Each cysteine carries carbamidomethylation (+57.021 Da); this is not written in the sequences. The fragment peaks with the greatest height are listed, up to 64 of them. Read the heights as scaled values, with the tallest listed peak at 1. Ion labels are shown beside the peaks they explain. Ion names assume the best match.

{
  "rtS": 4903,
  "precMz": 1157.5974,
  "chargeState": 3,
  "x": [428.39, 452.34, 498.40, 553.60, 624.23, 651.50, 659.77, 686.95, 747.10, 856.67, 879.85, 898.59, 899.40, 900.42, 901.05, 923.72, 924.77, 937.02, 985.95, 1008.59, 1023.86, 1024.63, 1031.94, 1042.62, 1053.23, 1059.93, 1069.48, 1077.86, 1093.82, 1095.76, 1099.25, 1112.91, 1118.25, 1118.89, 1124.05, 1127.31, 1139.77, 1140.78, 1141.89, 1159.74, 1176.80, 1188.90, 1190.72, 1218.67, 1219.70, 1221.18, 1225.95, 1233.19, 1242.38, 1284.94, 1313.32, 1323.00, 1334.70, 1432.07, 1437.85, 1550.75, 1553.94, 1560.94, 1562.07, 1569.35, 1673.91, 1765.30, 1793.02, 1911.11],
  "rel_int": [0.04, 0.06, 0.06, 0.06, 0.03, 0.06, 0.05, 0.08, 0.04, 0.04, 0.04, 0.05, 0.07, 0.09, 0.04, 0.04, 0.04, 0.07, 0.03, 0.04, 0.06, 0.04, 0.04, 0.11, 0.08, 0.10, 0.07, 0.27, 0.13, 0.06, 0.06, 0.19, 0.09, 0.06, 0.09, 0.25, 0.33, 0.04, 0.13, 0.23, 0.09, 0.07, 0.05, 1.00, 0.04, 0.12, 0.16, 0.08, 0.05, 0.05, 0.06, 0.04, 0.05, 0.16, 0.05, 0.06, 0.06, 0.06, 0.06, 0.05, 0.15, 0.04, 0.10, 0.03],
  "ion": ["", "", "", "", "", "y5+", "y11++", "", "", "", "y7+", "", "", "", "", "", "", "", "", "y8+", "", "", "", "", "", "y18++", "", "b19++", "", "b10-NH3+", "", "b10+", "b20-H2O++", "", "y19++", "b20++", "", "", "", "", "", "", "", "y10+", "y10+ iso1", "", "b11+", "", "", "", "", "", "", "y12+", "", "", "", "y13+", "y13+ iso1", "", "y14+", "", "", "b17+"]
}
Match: [+42.0106]-GDKEEVLEAVLKETVDLENVPIEEVFESLR - 90%
Monoisotopic mass: 3469.7716 Da
Matched intensity: 47%
Bond coverage: 11 of 29
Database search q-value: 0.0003
Protein match: ATPase 11, plasma membrane-type (AHA11, Q9LV11)
Location: 2-31
Species: Arabidopsis thaliana
Order not shown by the fragments: G1-V10, E13-D16, P21-I22, E24-V25, F26-R30

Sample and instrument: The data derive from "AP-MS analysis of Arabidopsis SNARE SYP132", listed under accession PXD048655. Sample from Arabidopsis thaliana. Recorded for this sample: material: plasma membrane fraction, GFP-trap co-immunoprecipitate. Digestion protease: trypsin. Precursors were fragmented using CID; instrument: LTQ Orbitrap Elite. Fragment m/z values are accurate only to about 0.5.